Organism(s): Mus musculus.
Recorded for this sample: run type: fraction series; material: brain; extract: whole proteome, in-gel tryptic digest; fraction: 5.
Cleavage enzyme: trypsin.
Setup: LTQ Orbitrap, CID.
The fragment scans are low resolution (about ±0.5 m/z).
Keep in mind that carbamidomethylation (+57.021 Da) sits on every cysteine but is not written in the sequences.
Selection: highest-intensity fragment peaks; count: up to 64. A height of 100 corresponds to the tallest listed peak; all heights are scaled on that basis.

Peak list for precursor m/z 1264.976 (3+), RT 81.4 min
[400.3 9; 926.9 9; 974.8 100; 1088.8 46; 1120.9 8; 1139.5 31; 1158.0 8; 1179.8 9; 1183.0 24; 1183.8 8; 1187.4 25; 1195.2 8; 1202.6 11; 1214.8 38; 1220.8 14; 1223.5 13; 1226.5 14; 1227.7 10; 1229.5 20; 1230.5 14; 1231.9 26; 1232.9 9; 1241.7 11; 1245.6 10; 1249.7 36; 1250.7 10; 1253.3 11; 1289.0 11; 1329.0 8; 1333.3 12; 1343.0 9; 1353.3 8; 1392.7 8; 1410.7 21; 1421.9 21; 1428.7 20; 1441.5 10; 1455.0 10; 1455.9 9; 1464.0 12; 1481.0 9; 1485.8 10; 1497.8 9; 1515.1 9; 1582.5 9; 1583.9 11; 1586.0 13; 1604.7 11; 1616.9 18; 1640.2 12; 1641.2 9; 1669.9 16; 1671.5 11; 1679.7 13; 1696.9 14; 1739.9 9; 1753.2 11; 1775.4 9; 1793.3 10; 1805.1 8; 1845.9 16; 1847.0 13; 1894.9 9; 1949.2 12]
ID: EALSIIGDINTTTVSTPMPPPVDDSWLQ[Deamidated]VQSVPAGR (tentative) / EALSIIGDINTTTVSTPMPPPVDDSWLQVQ[Deamidated]SVPAGR (tentative)
Taxon: Mus musculus | Precursor neutral mass: 3791.906 Da
Peaks accounted for for the leading candidate:
  400.3 y4+
  974.8 y18++
  1088.8 y20++
  1139.5 y21++
  1183.0 y22++
  1241.7 y11+
  1329.0 y12+
  1410.7 b14-H2O+
  1428.7 b14+
  1441.5 y27++
  1497.8 y28++ or b15-H2O+
  1583.9 y30++
  1604.7 b30++
  1616.9 b16+
  1640.2 y31++
  1696.9 y32++ or b17-NH3+
  1949.2 y18+